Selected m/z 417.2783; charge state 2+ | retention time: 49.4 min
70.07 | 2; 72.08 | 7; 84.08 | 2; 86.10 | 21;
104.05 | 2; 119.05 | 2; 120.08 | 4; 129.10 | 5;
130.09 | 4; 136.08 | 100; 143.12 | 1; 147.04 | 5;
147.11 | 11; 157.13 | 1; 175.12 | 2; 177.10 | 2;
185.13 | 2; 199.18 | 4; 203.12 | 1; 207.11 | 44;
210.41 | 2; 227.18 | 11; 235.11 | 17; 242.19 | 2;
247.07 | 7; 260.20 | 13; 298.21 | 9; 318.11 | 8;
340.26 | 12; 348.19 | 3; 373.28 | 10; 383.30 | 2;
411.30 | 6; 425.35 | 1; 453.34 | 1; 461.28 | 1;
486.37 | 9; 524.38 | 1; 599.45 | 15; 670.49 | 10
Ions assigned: 147.11 = y1, 260.20 = y2, 373.28 = y3, 486.37 = y4, 599.45 = y5, 670.49 = y6, 235.11 = b2, 348.19 = b3, 461.28 = b4, 129.10 = y1-H2O, 130.09 = y1-NH3, 242.19 = y2-H2O, 207.11 = a2, 157.13 = AL-CO internal, 185.13 = AL internal, 199.18 = LL-CO internal, 227.18 = LL internal, 298.21 = ALL internal, 340.26 = LLL internal, 411.30 = ALLL internal, 453.34 = LLLL internal, 84.08 = imm(K-NH3), 86.10 = imm(L/I), 136.08 = imm(Y)
Sequence: YALLLLK
P(correct): 99%
PTMs: none | Mass error: -0.2 ppm | Bond coverage: 6 of 6 | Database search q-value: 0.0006 | Protein: Malate synthase (aceB, Q0K9K7) | Residues: 308-314 | Observed mass: 832.542 Da | Peptide ends: one end was not made by the enzyme

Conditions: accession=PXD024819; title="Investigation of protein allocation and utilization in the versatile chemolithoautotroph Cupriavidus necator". The sample is from Cupriavidus necator H16. Sample details: strain: H16 (DSM 428); genome: GCA_000009285.2; material: whole cells; setting: chemostat steady state; medium: minimal medium, ammonium limitation (fructose carbon source); dilution rate: 0.25 per hour. Proteolysis: trypsin. Instrument: Q Exactive HF (fragmentation by HCD).